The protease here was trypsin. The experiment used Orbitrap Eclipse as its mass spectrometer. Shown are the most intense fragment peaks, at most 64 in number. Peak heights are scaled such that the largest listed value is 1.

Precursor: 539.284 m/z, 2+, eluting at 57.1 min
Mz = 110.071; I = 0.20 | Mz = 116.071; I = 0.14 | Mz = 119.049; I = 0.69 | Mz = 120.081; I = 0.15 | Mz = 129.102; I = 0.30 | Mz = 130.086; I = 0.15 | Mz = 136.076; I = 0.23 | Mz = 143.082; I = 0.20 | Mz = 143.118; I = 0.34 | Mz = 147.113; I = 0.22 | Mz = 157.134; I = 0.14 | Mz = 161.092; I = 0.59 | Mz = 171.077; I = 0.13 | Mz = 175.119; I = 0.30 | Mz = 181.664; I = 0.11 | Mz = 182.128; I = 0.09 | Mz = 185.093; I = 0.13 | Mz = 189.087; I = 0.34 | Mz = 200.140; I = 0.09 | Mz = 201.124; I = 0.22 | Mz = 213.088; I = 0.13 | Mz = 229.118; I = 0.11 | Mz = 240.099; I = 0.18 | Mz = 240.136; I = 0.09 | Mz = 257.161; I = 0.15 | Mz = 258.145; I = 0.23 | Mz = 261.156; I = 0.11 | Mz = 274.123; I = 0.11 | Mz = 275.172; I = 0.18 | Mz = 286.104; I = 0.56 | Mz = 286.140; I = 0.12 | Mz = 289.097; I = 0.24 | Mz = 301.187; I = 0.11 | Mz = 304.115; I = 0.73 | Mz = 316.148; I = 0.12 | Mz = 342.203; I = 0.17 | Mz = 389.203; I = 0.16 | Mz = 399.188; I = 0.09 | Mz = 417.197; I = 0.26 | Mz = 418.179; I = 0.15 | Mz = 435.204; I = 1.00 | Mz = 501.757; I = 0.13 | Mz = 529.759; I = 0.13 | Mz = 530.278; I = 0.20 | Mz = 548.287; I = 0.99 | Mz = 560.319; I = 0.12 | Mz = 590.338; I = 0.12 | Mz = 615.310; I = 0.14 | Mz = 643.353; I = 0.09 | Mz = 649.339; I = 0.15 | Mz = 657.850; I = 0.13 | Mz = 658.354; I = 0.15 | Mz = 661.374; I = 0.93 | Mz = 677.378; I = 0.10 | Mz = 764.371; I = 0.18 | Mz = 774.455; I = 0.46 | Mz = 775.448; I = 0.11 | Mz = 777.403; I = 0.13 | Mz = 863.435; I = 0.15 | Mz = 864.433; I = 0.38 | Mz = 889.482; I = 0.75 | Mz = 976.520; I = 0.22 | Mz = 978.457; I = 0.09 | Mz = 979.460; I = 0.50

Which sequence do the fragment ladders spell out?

With a charge of 2+, the precursor at m/z 539.284 amounts to 1076.553 Da as a neutral molecule.

Stepping through the y ions from the C-terminus, beginning from water plus a proton (19.018):
y1 147.113: +128.095 = K
y2 275.172: +128.059 = Q
y3 435.204: +160.032 = C(+57.02)
y4 548.287: +113.083 = L/I
y5 661.374: +113.087 = L/I
y6 774.455: +113.081 = L/I
y7 889.482: +115.027 = D
y8 976.520: +87.038 = S
Going from the last y ion to the whole peptide (MH+): 101.04 = T

The b series is read from the N-terminus and starts from a proton (1.007):
b2 189.087: +188.080 = a gap (could be G + M, or S + T, in either order)
b3 304.115: +115.028 = D
b4 417.197: +113.082 = L/I
b5 530.278: +113.081 = L/I

The spectrum is assigned to TSDLLIC[+57.0215]QK, calculated mass 1076.554 Da. Caveat: nothing in these steps tells L from I.

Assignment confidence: near certain
Peak assignments: 435.20 -> y3; 548.29 -> y4; 661.37 -> y5; 889.48 -> y7; 304.12 -> b3; 161.09 -> a2; 286.10 -> b3-H2O; 774.46 -> y6; 189.09 -> b2; 129.10 -> y1-H2O; 417.20 -> b4; 289.10 -> C[+57.0215]Q internal; 258.15 -> y2-NH3; 201.12 -> DL-CO internal; 147.11 -> y1; 976.52 -> y8; 530.28 -> b5; 275.17 -> y2; 342.20 -> DLL internal; 389.20 -> a4; 130.09 -> y1-NH3; 418.18 -> y3-NH3; 257.16 -> y2-H2O; 171.08 -> b2-H2O; 316.15 -> SDL internal; 274.12 -> IC[+57.0215] internal; 229.12 -> DL internal; 399.19 -> b4-H2O